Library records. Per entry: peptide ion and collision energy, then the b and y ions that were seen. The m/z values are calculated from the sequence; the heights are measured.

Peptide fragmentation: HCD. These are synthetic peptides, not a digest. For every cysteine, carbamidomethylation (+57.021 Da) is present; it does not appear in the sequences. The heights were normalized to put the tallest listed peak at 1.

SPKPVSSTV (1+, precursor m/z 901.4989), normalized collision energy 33
589.319	1.000 y6
313.187	0.350 b3
509.308	0.350 b5
717.414	0.350 y7
185.092	0.210 b2
596.340	0.190 b6
683.372	0.130 b7
784.420	0.110 b8
219.134	0.090 y2
410.240	0.090 b4
814.467	0.050 y8
393.198	0.040 y4

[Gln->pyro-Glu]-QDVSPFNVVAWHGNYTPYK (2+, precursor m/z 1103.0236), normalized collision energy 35
407.229	1.000 y3
870.399	0.500 b8
413.167	0.400 b4
842.404	0.400 y7
979.463	0.400 y8
1236.580	0.360 y10
1335.648	0.340 y11
310.176	0.310 y2
1165.542	0.260 y9
147.113	0.250 y1
508.277	0.190 y4
657.288	0.190 b6
326.135	0.170 b3
771.331	0.110 b7
510.219	0.100 b5
785.383	0.080 y6
1434.716	0.080 y12
1548.759	0.070 y13
671.340	0.060 y5
896.944	0.050 y15^2
969.468	0.040 b9
227.066	0.020 b2
618.793	0.020 y10^2
668.328	0.020 y11^2
848.418	0.020 y14^2
1040.505	0.020 b10
1363.643	0.020 b12
1792.881	0.020 y15

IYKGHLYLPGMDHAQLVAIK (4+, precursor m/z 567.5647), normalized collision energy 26
640.345	1.000 y12^2
718.722	0.381 y19^3
664.368	0.333 y18^3
494.784	0.238 b8^2
427.232	0.190 y12^3
438.242	0.175 b7^2
696.887	0.159 y13^2
599.330	0.127 b5
712.414	0.127 b6
875.477	0.111 b7
277.155	0.095 b2
147.113	0.079 y1
591.819	0.079 y11^2
356.711	0.063 b6^2
563.308	0.063 y10^2
778.419	0.063 y14^2
988.561	0.063 b8
1004.527	0.063 b18^2
613.319	0.048 b16^3
621.670	0.048 y17^3
742.482	0.048 y7
260.197	0.032 y2
331.234	0.032 y3
440.274	0.032 y8^2
575.624	0.032 b15^3
671.445	0.032 y6
694.855	0.032 b12^2
919.475	0.032 b16^2
969.009	0.032 b17^2
464.927	0.016 y13^3
509.259	0.016 b13^3
543.386	0.016 y5
763.385	0.016 b13^2
834.961	0.016 y15^2
862.932	0.016 b15^2
879.541	0.016 y8

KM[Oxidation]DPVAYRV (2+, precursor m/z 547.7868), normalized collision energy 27
704.409	1.000 y6
391.165	0.409 b3
819.436	0.409 y7
966.471	0.364 y8
276.138	0.136 b2
489.247	0.091 b8^2
508.288	0.091 y4
437.251	0.045 y3

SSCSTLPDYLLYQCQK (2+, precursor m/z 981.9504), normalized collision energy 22
1327.635	1.000 y10
636.266	0.200 b6
726.324	0.120 y5
563.261	0.090 y4
839.408	0.090 y6
1440.719	0.090 y11
435.202	0.060 y3
952.492	0.060 y7
523.182	0.050 b5
335.102	0.030 b3
894.918	0.030 y14^2
1115.555	0.030 y8
1124.493	0.030 b10
1237.577	0.030 b11
1541.767	0.030 y12
422.134	0.020 b4
664.321	0.020 y10^2
720.863	0.020 y11^2
1011.409	0.020 b9
1230.582	0.020 y9
1400.640	0.020 b12
1628.799	0.020 y13
147.113	0.010 y1
275.171	0.010 y2
1528.699	0.010 b13

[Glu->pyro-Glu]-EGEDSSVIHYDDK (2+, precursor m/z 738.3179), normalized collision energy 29
677.289	1.000 y5
262.140	0.700 y2
540.230	0.580 y4
790.373	0.580 y6
413.130	0.470 b4
500.162	0.460 b5
532.256	0.320 y9^2
1214.496	0.280 b11
377.167	0.270 y3
976.473	0.260 y8
147.113	0.220 y1
889.441	0.210 y7
936.406	0.210 b9
298.103	0.180 b3
1063.505	0.110 y9
1329.523	0.110 b12
589.770	0.090 y10^2
1099.469	0.070 b10
488.740	0.060 y8^2
686.263	0.060 b7
587.194	0.050 b6
799.347	0.050 b8
169.061	0.040 b2
1178.532	0.040 y10
445.224	0.030 y7^2
654.291	0.030 y11^2
395.690	0.010 y6^2
682.802	0.010 y12^2

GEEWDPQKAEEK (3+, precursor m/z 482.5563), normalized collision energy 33
415.224	1.000 y7^2
187.071	0.480 b2
829.441	0.450 y7
147.113	0.190 y1
276.155	0.190 y2
472.738	0.190 y8^2
604.330	0.170 y5
476.235	0.160 y4
630.299	0.150 y10^2
565.777	0.130 y9^2
944.468	0.120 y8
732.389	0.060 y6
316.114	0.040 b3
405.198	0.040 y3

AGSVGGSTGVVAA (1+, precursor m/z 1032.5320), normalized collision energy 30
773.379	1.000 b10
674.310	0.539 b9
872.447	0.526 b11
943.484	0.269 b12
516.241	0.192 b7
617.289	0.141 b8
372.188	0.128 b5
429.209	0.115 b6
260.160	0.103 y3
315.166	0.090 b4
517.298	0.090 y6
216.098	0.077 b3

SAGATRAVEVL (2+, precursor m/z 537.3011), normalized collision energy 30
843.432	1.000 b9
915.526	0.350 y9
942.500	0.290 b10
132.102	0.250 y1
159.076	0.220 b2
231.170	0.200 y2
714.389	0.180 b8
422.220	0.150 b9^2
787.467	0.090 y7
216.098	0.080 b3
357.698	0.050 b8^2
615.321	0.050 b7
287.135	0.030 b4
471.754	0.030 b10^2
858.504	0.030 y8
360.213	0.020 y3
458.267	0.020 y9^2
544.284	0.020 b6

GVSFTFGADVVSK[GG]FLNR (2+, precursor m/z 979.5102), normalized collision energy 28
1319.707	1.000 y11
878.484	0.560 y6
977.553	0.510 y7
1191.648	0.460 y9
1466.775	0.450 y12
901.465	0.310 y15^2
1262.685	0.280 y10
1567.823	0.230 y13
549.314	0.210 y4
1076.621	0.200 y8
784.415	0.180 y13^2
289.162	0.150 y2
733.891	0.150 y12^2
791.452	0.150 y5
492.245	0.140 b5
857.949	0.100 y14^2
244.129	0.090 b3
882.399	0.090 b9
402.246	0.080 y3
639.314	0.080 b6
892.454	0.070 b16^2
981.468	0.070 b10
1714.891	0.060 y14
175.119	0.050 y1
767.372	0.050 b8
1080.536	0.050 b11
1409.706	0.050 b13
660.357	0.030 y11^2
157.097	0.020 b2

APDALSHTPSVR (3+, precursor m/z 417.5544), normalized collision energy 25
541.783	1.000 y10^2
458.272	0.860 y4
590.309	0.491 y11^2
484.270	0.263 y9^2
559.320	0.228 y5
169.097	0.158 b2
392.209	0.158 y7^2
448.751	0.140 y8^2
284.124	0.123 b3
783.411	0.105 y7
229.640	0.088 y4^2
346.672	0.088 b7^2
397.196	0.088 b8^2
280.164	0.070 y5^2
348.693	0.070 y6^2
696.379	0.070 y6
175.119	0.053 y1
355.161	0.035 b4
361.219	0.035 y3